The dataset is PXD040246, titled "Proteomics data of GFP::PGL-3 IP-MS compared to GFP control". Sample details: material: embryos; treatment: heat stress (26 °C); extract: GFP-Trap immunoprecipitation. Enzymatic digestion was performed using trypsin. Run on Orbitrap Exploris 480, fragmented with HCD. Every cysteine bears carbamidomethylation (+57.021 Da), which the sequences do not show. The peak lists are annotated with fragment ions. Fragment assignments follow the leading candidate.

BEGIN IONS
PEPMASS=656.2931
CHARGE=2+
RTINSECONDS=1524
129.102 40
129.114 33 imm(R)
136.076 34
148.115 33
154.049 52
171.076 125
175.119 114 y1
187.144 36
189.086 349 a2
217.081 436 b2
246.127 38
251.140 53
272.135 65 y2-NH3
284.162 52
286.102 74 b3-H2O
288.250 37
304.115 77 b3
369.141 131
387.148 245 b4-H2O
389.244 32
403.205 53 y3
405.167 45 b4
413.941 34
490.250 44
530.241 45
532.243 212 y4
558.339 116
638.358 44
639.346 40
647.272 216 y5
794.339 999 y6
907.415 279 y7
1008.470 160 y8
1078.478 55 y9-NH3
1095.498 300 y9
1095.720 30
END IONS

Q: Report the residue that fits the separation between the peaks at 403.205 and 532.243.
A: The separation is 129.038, consistent with glutamate (E) at residue mass 129.043.

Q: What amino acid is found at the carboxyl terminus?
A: It is arginine (R).

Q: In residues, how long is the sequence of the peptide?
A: 11 residues.

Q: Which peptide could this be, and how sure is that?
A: SESTIFDENNR (very high)

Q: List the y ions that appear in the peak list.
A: y1, y3, y4, y5, y6, y7, y8 and y9.

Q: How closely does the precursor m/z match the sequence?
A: Theory gives m/z 656.2942; the error is then -1.7 ppm.